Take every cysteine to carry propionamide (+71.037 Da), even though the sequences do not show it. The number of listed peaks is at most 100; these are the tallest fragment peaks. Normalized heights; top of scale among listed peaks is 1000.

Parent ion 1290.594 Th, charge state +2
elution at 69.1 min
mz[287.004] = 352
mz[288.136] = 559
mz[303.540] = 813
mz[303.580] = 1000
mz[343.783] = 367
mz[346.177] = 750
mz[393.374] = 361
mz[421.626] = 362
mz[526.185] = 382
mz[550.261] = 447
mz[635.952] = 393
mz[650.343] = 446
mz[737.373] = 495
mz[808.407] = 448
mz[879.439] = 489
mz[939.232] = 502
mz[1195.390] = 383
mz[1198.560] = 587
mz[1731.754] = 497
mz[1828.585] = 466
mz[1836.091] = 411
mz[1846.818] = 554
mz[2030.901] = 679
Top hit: LCYVALDFEQEM(ox)ATAASSSSLEK (very likely, 90%)
Modified residues: oxidation on M12; Theoretical neutral mass: 2579.1771 Da; Matched intensity: 44%; Backbone bonds with an ion: 9 of 22; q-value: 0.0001; Measured neutral mass: 2579.173 Da; Order not shown by the fragments: L1-C2, Y3-V4, A5-L6, F8-E11, M12-T14, S18-K23
Identified fragments:
mz,ion
288.136,b_2
550.261,b_4
650.343,y_6
737.373,y_7
808.407,y_8
879.439,y_9
1198.560,y_12
1731.754,y_16
1846.818,y_17
2030.901,y_19

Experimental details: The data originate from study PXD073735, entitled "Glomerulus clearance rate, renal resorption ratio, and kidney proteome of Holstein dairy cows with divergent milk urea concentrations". Source organism: Bos taurus. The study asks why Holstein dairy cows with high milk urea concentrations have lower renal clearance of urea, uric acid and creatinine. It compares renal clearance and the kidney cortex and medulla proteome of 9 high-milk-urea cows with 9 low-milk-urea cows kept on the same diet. The protease here was trypsin. Spectra were acquired on Q Exactive HF.